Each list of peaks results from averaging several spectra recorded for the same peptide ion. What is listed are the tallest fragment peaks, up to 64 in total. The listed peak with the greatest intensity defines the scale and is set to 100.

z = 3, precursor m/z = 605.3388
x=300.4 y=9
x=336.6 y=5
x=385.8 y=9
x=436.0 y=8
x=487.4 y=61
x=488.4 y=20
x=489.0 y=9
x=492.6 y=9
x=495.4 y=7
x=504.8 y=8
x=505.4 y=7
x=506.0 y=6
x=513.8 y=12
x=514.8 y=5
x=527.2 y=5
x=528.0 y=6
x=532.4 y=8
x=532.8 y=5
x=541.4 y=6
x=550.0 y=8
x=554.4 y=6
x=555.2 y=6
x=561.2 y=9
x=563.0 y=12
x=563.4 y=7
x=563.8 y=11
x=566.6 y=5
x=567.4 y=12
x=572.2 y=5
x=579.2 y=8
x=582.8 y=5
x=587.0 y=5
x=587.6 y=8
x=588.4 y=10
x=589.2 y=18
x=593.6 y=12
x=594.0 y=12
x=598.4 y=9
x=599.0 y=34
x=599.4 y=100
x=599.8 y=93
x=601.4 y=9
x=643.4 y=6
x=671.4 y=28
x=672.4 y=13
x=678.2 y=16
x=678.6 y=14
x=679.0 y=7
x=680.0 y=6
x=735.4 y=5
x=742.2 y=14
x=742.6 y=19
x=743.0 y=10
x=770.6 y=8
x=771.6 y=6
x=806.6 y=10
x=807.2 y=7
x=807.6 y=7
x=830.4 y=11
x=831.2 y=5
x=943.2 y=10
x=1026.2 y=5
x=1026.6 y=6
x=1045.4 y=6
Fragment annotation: 487.4 [y4] | 671.4 [y6 +AL] | 770.6 [y7 +V] | 385.8 [y7++] | 678.6 [y12++] | 742.6 [y13++ +K] | 807.2 [y14++ +E] | 588.4 [b5] | 830.4 [b7 +LE] | 1026.6 [b9-H2O] | 513.8 [b9-H2O++] | 599.0 [b11-H2O++] | 599.4 [parent-H2O+++] | 488.4 [y4 isotope] | 672.4 [y6 isotope]
Leading candidate: NSEKELELTVALPSKR
Estimated confidence: 0.99
Intensity explained: 42%
Residues the ladder does not order: N1-S2, L6-E7, L8-T9, A11-L12, P13-R16

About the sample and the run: The sample analysed here came from Danio rerio. Fragmentation mode: CID. Fragment tolerance: 0.5 m/z.